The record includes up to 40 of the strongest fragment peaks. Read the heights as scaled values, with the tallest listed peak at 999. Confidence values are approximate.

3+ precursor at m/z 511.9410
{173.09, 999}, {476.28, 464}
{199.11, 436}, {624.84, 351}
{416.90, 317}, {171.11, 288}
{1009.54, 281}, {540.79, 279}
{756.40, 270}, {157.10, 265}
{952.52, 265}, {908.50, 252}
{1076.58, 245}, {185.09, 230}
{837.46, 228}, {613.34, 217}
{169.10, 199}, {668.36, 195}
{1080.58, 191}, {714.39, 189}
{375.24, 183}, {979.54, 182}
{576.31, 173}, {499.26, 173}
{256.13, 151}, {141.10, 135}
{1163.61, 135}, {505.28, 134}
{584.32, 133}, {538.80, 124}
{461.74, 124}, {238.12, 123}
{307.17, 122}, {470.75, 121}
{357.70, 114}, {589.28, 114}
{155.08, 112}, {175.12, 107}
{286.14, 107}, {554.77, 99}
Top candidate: TPSPAAGPVPRDSKPG (0.99)
Mods: none; Calculated mass: 1532.7947 Da; Precursor error: +4.2 ppm; Share of listed intensity explained: 66%; Bond coverage: 8 of 15; Taxon: Mus musculus
Identified fragments:
mz,ion
141.10,int. PA-CO
155.08,y2-H2O
157.10,int. PS-CO
169.10,int. PA
171.11,a2
173.09,y2
185.09,int. PS
199.11,b2
238.12,int. SPA-H2O
256.13,int. SPA
286.14,b3
416.90,y13 3+
505.28,y10 2+
540.79,y11 2+
576.31,y12 2+
584.32,int. PRDSK
624.84,y13 2+
668.36,y14 2+
756.40,y7
837.46,y8-H2O
952.52,y9
1009.54,y10
1080.58,y11

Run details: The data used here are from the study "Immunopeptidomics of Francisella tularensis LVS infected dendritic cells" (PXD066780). The study identifies MHC class II peptides from Francisella tularensis presented by mouse bone marrow-derived dendritic cells infected with the LVS strain or its dsbA deletion mutant, with lipopolysaccharide-stimulated uninfected cells as controls. It also compares the proteomes of in vitro cultured LVS and LVS dsbA mutant bacteria by label-free quantitation. The peptides were measured without protease digestion. Measured on Q Exactive.